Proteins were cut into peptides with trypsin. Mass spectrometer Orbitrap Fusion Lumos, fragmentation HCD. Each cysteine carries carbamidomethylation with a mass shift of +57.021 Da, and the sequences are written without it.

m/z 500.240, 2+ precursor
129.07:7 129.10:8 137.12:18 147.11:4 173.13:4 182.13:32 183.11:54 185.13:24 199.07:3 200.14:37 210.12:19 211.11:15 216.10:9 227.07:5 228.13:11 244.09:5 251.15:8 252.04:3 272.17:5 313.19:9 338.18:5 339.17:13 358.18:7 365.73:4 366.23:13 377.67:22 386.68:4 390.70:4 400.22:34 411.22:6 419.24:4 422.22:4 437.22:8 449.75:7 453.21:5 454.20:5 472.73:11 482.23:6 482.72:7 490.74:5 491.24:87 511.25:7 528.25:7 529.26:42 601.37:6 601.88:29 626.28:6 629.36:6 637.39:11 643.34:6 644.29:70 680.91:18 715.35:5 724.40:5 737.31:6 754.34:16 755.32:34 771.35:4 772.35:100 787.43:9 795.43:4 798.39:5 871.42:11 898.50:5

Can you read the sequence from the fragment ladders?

The precursor ion at m/z 500.240 carries charge 2+, so its neutral mass is 998.465 Da.

y ladder from the C-terminus, baseline water + proton = 19.018:
y1 185.13: +166.11 = R(+10.01)
y2 313.19: +128.06 = Q
y3 400.22: +87.03 = S
y4 529.26: +129.04 = E
y5 644.29: +115.03 = D
y6 772.35: +128.06 = Q
y7 871.42: +99.07 = V
The gap from the last y ion to the whole peptide (MH+) is 128.05, which corresponds to Q

Matched to QVQDESQR[+10.0083], 998.466 Da calc.

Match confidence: very strong, 99%
What each peak is:
185.13: y1
200.14: a2
210.12: b2-H2O
211.11: b2-NH3
216.10: int. SQ
228.13: b2
244.09: int. QD
313.19: y2
338.18: b3-H2O
339.17: b3-NH3
377.67: y6-H2O^2
386.68: y6^2
400.22: y3
453.21: b4-H2O
454.20: b4-NH3
491.24: precursor-H2O^2
511.25: y4-H2O
529.26: y4
626.28: y5-H2O
644.29: y5
754.34: y6-H2O
755.32: y6-NH3
772.35: y6
871.42: y7